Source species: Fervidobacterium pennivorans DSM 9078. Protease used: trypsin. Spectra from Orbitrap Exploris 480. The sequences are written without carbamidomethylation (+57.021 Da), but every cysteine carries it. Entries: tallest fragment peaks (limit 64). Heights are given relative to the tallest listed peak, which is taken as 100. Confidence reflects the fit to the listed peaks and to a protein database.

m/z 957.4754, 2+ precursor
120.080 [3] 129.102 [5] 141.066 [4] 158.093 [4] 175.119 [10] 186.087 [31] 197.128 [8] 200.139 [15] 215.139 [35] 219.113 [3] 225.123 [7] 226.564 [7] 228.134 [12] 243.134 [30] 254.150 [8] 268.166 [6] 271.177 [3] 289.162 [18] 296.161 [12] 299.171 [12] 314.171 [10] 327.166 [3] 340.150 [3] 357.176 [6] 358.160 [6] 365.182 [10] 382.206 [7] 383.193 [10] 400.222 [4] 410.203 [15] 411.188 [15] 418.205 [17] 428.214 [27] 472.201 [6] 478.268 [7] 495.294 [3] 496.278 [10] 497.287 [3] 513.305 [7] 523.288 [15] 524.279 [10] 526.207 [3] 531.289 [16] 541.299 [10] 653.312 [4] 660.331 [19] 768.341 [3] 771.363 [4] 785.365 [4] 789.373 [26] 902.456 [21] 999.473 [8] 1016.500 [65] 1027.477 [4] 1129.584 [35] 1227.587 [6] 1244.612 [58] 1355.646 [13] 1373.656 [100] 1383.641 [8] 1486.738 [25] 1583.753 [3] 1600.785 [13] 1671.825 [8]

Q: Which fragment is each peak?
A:
y1	175.12
y2	289.16
y3	418.21
y4	531.29
y5	660.33
y6	789.37
y7	902.46
y8	1016.50
y9	1129.58
y10	1244.61
y11	1373.66
y12	1486.74
y13	1600.79
y14	1671.83
b2	243.13
b3	314.17
b4	428.21
b5	541.30
b7	785.37
y1-NH3	158.09
y6-H2O	771.36
y8-NH3	999.47
y10-NH3	1227.59
y11-H2O	1355.65
y13-NH3	1583.75
b2-H2O	225.12
b3-H2O	296.16
b4-H2O	410.20
b4-NH3	411.19
b5-H2O	523.29
b6-NH3	653.31
b7-NH3	768.34
a2	215.14
a4	400.22
a5	513.31
internal-AN	186.09
internal-NI-CO	200.14
internal-NI	228.13
internal-LAN	299.17
internal-IED-H2O	340.15
internal-NIE	357.18
internal-IED	358.16
internal-NIED	472.20

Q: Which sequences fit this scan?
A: ELANIEDINLEEIENR (high, 99%)

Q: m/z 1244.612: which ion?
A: At m/z 1244.612 the ion is y10, which denotes the last 10 residues (DINLEEIENR), charge 1+.

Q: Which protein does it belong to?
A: DNA repair protein RecN (Ferpe_1128, H9UCI6), residues 257 to 272.

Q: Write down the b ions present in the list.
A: b2, b3, b4, b5 and b7.

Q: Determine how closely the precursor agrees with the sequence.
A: The expected m/z is 957.4762, making the error -0.8 ppm.